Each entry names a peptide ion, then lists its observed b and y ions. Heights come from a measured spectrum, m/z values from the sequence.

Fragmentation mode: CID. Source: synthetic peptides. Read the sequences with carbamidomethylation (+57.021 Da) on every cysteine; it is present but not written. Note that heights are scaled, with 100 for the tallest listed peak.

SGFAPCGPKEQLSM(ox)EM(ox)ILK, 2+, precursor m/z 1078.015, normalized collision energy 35
883.426 ... 10 [y7]
896.936 ... 100 [y15++]
932.454 ... 30 [y16++]
948.420 ... 10 [b17++]
1004.962 ... 20 [b18++]
1005.989 ... 10 [y17++]
1031.462 ... 10 [b10]
1272.604 ... 10 [b12]

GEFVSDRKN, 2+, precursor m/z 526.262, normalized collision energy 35
187.071 ... 8 [b2]
261.156 ... 2 [y2]
334.140 ... 58 [b3]
359.696 ... 6 [y6++]
417.257 ... 50 [y3]
433.208 ... 100 [b4]
460.235 ... 17 [b8++]
497.751 ... 35 [y8++]
520.240 ... 10 [b5]
532.284 ... 12 [y4]
619.316 ... 77 [y5]
635.267 ... 8 [b6]
718.384 ... 33 [y6]
791.368 ... 6 [b7]
865.453 ... 10 [y7]
919.463 ... 10 [b8]

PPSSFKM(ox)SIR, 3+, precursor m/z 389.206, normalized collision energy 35
175.119 ... 4 [y1]
195.113 ... 1 [b2]
261.639 ... 6 [y4++]
288.203 ... 2 [y2]
322.674 ... 2 [b6++]
325.686 ... 4 [y5++]
369.177 ... 10 [b4]
375.235 ... 16 [y3]
439.707 ... 1 [b8++]
442.737 ... 2 [y7++]
486.253 ... 12 [y8++]
516.245 ... 12 [b5]
522.270 ... 17 [y4]
534.779 ... 100 [y9++]
644.340 ... 10 [b6]